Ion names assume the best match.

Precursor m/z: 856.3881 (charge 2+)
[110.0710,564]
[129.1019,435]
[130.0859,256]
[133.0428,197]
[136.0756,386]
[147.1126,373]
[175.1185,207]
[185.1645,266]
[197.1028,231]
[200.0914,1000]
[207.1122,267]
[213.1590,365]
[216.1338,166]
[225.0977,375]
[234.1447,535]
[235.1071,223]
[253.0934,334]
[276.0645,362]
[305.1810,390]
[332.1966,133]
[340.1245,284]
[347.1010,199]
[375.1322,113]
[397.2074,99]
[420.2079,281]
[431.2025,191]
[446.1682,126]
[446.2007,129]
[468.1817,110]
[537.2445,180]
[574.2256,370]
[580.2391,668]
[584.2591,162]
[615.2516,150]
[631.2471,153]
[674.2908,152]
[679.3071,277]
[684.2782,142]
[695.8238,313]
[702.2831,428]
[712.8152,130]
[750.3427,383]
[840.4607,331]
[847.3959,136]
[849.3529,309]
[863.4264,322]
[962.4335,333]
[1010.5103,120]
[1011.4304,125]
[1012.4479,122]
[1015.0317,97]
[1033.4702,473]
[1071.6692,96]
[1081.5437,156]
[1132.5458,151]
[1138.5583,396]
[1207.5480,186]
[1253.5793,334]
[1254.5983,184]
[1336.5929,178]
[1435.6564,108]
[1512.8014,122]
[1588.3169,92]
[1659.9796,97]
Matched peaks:
m/z 110.0710: immonium H
m/z 129.1019: y1-H2O
m/z 130.0859: y1-NH3
m/z 133.0428: immonium C(cam)
m/z 136.0756: immonium Y
m/z 147.1126: y1
m/z 197.1028: internal SH-CO
m/z 207.1122: a2
m/z 216.1338: y2-H2O
m/z 225.0977: internal SH
m/z 234.1447: y2
m/z 235.1071: b2
m/z 253.0934: internal HD
m/z 276.0645: internal C[+57.0215]D
m/z 305.1810: y3
m/z 332.1966: internal AFL
m/z 340.1245: internal SHD
m/z 347.1010: internal C[+57.0215]DA
m/z 375.1322: internal VC[+57.0215]D
m/z 420.2079: y4
m/z 446.1682: internal AVC[+57.0215]D
m/z 574.2256: b5
m/z 580.2391: y5
m/z 631.2471: b6
m/z 674.2908: a7
m/z 679.3071: y6
m/z 684.2782: b7-H2O
m/z 695.8238: y13(2+)
m/z 702.2831: b7
m/z 750.3427: y7
m/z 849.3529: b8
m/z 863.4264: y8
m/z 962.4335: b9
m/z 1033.4702: b10
m/z 1081.5437: y10
m/z 1132.5458: b11
m/z 1138.5583: y11
m/z 1253.5793: y12
Proposed sequence: AYSHDGAFLAVC[+57.0215]DASK
Confidence: 99%
Mods: carbamidomethylation on C12
Mass error: -3.2 ppm
Intensity explained: 70%
Cleavages seen: 14 of 15
Protein match: WD repeat-containing protein 1 (WDR1, O75083)
Residues: 496-511
Residues the ladder does not order: A1-Y2

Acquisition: Biological source: Homo sapiens. Sample conditions: clinical group: histologically normal; time: adult; material: platelets; extract: SDS-PAGE gel protein fractionation; method: gel fractionation, LTQ Orbitrap Elite; fraction: 22. The technique used to fragment the peptides was HCD.